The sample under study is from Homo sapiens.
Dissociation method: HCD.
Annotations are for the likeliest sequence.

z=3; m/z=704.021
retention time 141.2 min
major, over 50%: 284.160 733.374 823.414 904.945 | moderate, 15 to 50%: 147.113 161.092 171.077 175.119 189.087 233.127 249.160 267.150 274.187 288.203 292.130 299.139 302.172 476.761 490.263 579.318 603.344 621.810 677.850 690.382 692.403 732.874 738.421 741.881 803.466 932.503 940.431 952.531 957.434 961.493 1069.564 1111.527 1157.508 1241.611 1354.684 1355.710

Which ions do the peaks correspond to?
161.092,a2
171.077,b2-H2O
175.119,y1
189.087,b2
274.187,y2
284.160,b3-H2O
292.130,int(YQ)
302.172,b3
490.263,y4
603.344,y5
677.850,y12++
690.382,y6
732.874,y13-H2O++
733.374,y13-NH3++
741.881,y13++
803.466,y7
823.414,y14++
904.945,y15++
932.503,y8
961.493,y16++
1069.564,y9
1241.611,y11

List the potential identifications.
STLYYQLGDHELSLSEVR
Confidence: 99%

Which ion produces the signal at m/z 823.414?
mz=823.414; ion=y14++; description=the last 14 residues (YQLGDHELSLSEVR), charge 2+

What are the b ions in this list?
b2 and b3.

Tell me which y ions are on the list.
y1, y2, y4, y5, y6, y7, y8, y9, y11, y12, y13, y14, y15 and y16.

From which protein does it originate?
DnaJ homolog subfamily C member 3 (DNAJC3, Q13217), residues 229 to 246.